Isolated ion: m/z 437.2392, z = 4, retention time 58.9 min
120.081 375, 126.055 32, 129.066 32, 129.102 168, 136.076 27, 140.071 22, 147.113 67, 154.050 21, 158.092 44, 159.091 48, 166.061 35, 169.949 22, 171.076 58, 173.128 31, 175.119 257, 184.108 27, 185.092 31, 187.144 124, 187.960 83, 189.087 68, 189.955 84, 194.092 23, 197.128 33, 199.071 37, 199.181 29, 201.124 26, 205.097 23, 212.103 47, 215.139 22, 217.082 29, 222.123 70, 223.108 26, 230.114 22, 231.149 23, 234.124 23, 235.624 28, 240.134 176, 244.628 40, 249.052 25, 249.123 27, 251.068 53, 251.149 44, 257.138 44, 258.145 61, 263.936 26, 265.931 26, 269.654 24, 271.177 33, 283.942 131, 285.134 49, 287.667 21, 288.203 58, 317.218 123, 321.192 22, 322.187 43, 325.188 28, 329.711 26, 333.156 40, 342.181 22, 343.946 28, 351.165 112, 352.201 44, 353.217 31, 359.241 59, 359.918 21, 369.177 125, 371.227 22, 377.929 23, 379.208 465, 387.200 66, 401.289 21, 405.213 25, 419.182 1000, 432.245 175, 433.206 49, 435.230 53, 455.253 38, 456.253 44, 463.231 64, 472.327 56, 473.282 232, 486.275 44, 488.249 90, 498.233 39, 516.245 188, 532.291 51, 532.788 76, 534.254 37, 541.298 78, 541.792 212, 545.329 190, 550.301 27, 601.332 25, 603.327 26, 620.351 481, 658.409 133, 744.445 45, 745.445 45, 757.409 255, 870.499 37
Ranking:
* EKEFLQTIHFNALR	confident, 99%
Mods: none
Formula: C80H124N22O22
Calculated monoisotopic mass: 1744.9261 Da
Error: +0.9 ppm
Bonds covered: 11 of 13
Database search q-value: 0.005
Protein match: Bifunctional 3'-phosphoadenosine 5'-phosphosulfate synthase (PTSG_04127, F2U6N6)
Residues: 264-277
Taxon: Salpingoeca rosetta
Peaks accounted for:
175.119,y1
288.203,y2
359.241,y3
473.282,y4
620.351,y5
757.409,y6
379.208,y6++
870.499,y7
486.275,y8++
550.301,y9++
258.145,b2
534.254,b4
463.231,b11+++
158.092,y1-NH3
271.177,y2-NH3
456.253,y4-NH3
603.327,y5-NH3
541.298,y9-H2O++
541.792,y9-NH3++
240.134,b2-H2O
369.177,b3-H2O
185.092,b3-H2O++
516.245,b4-H2O
187.144,int TI-CO
197.128,int TI-H2O
212.103,int QT-H2O
215.139,int TI
230.114,int QT
251.149,int IH
257.138,int HF-CO
285.134,int HF
333.156,int FNA
387.200,int KEF-H2O
405.213,int KEF
120.081,immonium F

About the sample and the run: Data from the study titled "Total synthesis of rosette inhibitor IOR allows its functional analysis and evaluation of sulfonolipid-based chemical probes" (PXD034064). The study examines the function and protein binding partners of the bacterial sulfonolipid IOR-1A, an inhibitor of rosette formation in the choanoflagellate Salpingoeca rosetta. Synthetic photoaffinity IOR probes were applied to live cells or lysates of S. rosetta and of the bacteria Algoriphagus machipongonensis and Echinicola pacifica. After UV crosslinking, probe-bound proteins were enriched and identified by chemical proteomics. Protease for the digest: trypsin.